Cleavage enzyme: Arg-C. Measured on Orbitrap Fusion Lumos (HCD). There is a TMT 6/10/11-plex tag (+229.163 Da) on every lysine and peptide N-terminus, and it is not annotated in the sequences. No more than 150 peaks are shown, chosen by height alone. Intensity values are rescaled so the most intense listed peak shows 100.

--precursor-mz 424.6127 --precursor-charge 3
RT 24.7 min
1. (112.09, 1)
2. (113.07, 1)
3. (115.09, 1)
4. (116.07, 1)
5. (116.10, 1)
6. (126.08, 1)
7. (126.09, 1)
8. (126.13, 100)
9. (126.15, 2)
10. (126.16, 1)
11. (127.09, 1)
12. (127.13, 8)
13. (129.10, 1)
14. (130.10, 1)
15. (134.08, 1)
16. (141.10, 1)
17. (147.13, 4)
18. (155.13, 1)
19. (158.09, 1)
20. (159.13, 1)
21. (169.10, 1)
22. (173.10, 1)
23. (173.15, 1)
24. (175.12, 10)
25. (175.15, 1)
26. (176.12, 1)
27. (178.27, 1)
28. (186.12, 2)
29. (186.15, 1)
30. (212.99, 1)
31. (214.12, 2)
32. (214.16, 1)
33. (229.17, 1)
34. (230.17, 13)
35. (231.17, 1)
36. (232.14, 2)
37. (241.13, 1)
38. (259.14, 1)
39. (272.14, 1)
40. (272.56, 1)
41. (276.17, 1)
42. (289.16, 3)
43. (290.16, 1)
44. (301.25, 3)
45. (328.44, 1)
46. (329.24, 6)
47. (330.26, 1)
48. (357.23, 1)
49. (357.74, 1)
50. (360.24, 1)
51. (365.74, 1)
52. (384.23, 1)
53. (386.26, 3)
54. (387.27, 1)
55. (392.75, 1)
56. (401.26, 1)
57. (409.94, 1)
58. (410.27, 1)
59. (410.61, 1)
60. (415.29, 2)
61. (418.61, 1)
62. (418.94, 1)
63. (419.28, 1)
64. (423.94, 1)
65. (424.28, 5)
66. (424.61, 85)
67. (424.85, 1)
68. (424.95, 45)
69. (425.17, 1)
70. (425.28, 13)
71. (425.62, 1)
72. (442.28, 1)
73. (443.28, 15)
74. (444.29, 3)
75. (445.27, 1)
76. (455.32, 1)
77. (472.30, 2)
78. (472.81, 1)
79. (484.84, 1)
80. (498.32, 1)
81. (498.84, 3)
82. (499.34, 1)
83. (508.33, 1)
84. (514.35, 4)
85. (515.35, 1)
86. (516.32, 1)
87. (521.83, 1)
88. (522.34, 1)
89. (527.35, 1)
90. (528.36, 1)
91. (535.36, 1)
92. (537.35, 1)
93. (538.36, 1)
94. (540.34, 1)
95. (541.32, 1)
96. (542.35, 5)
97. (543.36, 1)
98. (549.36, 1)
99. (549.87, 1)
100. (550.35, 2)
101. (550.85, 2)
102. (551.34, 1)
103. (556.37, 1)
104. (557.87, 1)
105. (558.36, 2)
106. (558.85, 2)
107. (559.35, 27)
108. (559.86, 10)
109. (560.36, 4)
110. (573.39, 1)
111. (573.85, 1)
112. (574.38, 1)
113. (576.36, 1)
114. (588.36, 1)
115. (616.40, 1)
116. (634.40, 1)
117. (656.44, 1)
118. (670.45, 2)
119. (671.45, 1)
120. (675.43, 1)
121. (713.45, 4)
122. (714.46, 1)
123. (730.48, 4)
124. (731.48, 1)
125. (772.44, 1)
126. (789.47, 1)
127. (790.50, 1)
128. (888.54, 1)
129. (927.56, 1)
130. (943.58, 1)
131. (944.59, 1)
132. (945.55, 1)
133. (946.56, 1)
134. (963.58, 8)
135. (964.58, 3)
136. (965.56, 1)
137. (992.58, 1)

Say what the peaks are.
175.12 [y1]; 276.17 [y2]; 730.48 [y4]; 365.74 [y4++]; 943.58 [y6]; 472.30 [y6++]; 329.24 [b1]; 443.28 [b2]; 542.35 [b3]; 498.84 [b5++]; 549.36 [b6++]; 158.09 [y1-NH3]; 259.14 [y2-NH3]; 616.40 [y3-NH3]; 713.45 [y4-NH3]; 357.23 [y4-NH3++]; 301.25 [a1]; 415.29 [a2]; 514.35 [a3]; 418.61 [parent-H2O+++]; 418.94 [parent-NH3+++]; 424.61 [parent+++]; 112.09 [immonium R-NH3]; 230.17 [cleaved tag]; 126.13 [reporter ion]; 127.13 [reporter ion]; 176.12 [y1 M+1]; 231.17 [cleaved tag M+1]; 357.74 [y4-NH3++ M+1]; 424.95 [parent+++ M+1]; 425.28 [parent+++ M+2]; 425.62 [parent+++ M+3]; 444.29 [b2 M+1]; 472.81 [y6++ M+1]; 499.34 [b5++ M+1]; 543.36 [b3 M+1]; 714.46 [y4-NH3 M+1]; 731.48 [y4 M+1]; 944.59 [y6 M+1]

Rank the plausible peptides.
VNVPKTR
Estimated probability: 0.90

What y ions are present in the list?
y1, y2, y4 and y6.

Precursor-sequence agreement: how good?
With a calculated m/z of 424.6115, the error comes to +2.8 ppm.

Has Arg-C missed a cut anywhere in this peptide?
No site was missed.